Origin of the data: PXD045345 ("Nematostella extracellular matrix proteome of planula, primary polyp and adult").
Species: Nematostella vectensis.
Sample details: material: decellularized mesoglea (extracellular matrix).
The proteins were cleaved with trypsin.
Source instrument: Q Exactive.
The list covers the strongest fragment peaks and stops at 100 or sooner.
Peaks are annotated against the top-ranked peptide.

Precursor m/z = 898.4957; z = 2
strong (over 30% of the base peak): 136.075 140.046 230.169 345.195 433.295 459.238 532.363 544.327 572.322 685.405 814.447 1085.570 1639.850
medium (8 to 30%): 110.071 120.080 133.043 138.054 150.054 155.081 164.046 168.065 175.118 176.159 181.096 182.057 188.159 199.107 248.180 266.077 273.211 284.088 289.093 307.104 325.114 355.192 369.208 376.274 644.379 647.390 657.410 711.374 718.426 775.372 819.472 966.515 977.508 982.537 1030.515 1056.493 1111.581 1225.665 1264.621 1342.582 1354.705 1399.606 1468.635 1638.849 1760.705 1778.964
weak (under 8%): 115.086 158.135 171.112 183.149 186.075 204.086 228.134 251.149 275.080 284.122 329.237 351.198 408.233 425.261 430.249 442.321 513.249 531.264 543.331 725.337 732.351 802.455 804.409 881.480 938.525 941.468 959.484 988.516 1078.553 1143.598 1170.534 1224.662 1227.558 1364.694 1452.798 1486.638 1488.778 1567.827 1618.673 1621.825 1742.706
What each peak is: 376.274 -> y1, 433.295 -> y2, 532.363 -> y3, 647.390 -> y4, 718.426 -> y5, 819.472 -> y6, 982.537 -> y7, 1111.581 -> y8, 1224.662 -> y9, 345.195 -> b1, 459.238 -> b2, 572.322 -> b3, 685.405 -> b4, 814.447 -> b5, 977.508 -> b6, 1078.553 -> b7, 1264.621 -> b9, 802.455 -> y6-NH3, 544.327 -> a3, 657.410 -> a4, 136.075 -> imm. Y, 230.169 -> cleaved tag
Rank 1: (tmt)-DNLIEYTADVGK(tmt) (prob. 0.99)
Monoisotopic mass: 1794.9769 Da | Error: -0.0 ppm | Bonds covered: 11 of 11 | Source protein: (S)-3-amino-2-methylpropionate transaminase (NEMVEDRAFT_v1g227385, A7SPT6) | Taxon: Nematostella vectensis | Neutral mass: 1794.977 Da | Order not fixed by the main ion series: none